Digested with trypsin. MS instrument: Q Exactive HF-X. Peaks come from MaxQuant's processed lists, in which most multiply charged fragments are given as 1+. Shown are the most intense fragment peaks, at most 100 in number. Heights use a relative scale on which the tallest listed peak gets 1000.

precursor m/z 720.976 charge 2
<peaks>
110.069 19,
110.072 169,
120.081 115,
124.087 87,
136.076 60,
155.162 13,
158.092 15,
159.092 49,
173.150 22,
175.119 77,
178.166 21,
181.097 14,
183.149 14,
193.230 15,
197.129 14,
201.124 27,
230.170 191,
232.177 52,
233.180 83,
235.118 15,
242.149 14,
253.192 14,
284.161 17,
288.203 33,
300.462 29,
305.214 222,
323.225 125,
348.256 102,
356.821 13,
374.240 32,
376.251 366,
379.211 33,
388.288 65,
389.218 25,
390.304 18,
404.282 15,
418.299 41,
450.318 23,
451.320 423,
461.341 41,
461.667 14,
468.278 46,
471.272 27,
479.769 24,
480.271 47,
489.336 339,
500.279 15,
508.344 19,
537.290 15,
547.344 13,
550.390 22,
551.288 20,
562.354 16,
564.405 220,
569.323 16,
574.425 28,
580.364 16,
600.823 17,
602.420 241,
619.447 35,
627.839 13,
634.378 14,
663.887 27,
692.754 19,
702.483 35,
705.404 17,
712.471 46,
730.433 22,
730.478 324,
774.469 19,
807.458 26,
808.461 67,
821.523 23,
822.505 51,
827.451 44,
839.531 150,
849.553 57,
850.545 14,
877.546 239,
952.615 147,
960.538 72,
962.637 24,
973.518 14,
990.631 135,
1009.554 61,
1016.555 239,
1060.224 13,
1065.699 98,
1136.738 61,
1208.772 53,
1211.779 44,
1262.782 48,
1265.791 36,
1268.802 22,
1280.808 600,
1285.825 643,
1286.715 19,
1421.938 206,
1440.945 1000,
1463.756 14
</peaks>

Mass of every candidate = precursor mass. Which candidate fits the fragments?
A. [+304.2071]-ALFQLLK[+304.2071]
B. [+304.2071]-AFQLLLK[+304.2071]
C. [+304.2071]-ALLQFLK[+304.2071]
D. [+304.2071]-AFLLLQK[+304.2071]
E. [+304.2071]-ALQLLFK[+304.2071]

Choice C ([+304.2071]-ALLQFLK[+304.2071]).

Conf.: confident
Peak labels: 120.081 is immonium F, 305.214 is intact tag, 348.256 is a1+, 376.251 is b1+, 389.218 is internal-LQF, 451.320 is y1+, 461.341 is a2+, 489.336 is b2+, 564.405 is y2+, 574.425 is a3+, 602.420 is b3+, 702.483 is a4+, 730.478 is b4+, 821.523 is y4-H2O+, 822.505 is y4-NH3+, 839.531 is y4+, 849.553 is a5+, 850.545 is a5+ M+1, 877.546 is b5+, 952.615 is y5+, 962.637 is a6+, 990.631 is b6+, 1065.699 is y6+, 1440.945 is parent+